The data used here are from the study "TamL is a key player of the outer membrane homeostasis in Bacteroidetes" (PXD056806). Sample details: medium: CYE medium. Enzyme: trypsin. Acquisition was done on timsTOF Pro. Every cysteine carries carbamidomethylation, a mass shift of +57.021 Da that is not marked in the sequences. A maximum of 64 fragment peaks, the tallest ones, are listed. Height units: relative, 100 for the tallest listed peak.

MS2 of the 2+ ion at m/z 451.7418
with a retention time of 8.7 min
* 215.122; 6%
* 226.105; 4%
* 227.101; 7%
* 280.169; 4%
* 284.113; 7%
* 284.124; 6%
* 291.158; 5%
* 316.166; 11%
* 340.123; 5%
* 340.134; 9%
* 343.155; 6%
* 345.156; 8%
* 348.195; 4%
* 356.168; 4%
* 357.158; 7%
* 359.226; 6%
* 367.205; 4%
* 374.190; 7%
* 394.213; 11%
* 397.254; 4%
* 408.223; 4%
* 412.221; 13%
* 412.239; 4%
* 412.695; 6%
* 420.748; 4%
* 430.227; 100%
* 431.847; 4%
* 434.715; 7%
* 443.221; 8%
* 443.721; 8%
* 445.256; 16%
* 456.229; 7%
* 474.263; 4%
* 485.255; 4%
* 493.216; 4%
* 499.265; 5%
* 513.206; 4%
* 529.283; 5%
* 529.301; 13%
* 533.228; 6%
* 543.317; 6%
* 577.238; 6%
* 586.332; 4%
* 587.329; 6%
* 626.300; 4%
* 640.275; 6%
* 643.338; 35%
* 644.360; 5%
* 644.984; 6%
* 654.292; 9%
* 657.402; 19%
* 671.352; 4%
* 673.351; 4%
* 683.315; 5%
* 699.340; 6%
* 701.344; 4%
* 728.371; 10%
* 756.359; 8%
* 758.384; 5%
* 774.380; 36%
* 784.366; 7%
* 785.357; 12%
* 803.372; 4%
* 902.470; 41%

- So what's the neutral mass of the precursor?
  Result 901.469 Da; calc: (m/z − 1.00728) × 2.

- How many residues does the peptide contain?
  It has 8 residues.

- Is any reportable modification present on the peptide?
  No, there is none to report.

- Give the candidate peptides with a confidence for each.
  KMNVPEGK
Confidence: firm

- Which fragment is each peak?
  y4 at 430.227; y5 at 529.301; y6 at 643.338; y7 at 774.380; b3 at 374.190; b6 at 699.340; b7 at 756.359; y4-18 at 412.221; b3-18 at 356.168; b3-17 at 357.158; b4-17 at 456.229; a6 at 671.352; a7 at 728.371; p-17(2+) at 443.221; p at 902.470; PE internal at 227.101; PEG internal at 284.124; MNV internal at 345.156; p-17(2+) isotope at 443.721

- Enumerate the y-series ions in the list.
  y4, y5, y6 and y7.